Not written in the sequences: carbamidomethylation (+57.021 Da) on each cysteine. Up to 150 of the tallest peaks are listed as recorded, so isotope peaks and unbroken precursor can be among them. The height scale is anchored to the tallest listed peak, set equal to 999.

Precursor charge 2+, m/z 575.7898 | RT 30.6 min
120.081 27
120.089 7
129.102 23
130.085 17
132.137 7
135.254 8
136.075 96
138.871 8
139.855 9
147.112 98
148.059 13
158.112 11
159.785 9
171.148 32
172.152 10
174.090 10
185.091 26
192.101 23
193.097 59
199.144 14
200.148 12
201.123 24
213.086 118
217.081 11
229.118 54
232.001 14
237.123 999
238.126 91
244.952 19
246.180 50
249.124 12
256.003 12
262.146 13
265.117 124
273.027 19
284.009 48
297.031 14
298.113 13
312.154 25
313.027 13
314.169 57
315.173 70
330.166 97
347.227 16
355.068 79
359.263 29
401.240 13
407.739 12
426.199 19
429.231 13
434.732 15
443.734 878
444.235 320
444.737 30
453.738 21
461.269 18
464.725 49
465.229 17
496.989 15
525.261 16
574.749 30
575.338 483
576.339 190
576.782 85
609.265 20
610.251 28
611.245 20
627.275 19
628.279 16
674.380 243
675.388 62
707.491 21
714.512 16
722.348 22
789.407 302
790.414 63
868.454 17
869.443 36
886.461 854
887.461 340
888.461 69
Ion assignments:
147.112,y(1) +K
347.227,y(3) +SI
461.269,y(4) +N
674.380,y(6) +VN
789.407,y(7) +D
886.461,y(8) +P
443.734,y(8)^2
525.261,y(9)^2 +Y
265.117,b(2) +TY
129.102,y(1)-H2O
130.085,y(1)-NH3
868.454,y(8)-H2O
434.732,y(8)-H2O^2
237.123,a(2)
185.091,int. PD-CO
201.123,int. SI
213.086,int. PD
312.154,int. PDV
426.199,int. PDVN
627.275,int. PDVNNS
136.075,immonium Y
238.126,a(2) M+1
444.235,y(8)^2 M+1
444.737,y(8)^2 M+2
628.279,int. PDVNNS M+1
675.388,y(6) M+1
790.414,y(7) M+1
887.461,y(8) M+1
888.461,y(8) M+2
Leading candidate: TYPDVNNSIK (prob. 99%)
Modified residues: none; Chemical formula: C50H79N13O18; Mass error: -1.4 ppm; Bond coverage: 7 of 9; Organism: Homo sapiens; Observed mass: 1149.565 Da; Residues the ladder does not order: V5-N6, S8-I9

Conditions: The biological source of the sample is Homo sapiens. Fragmented using HCD.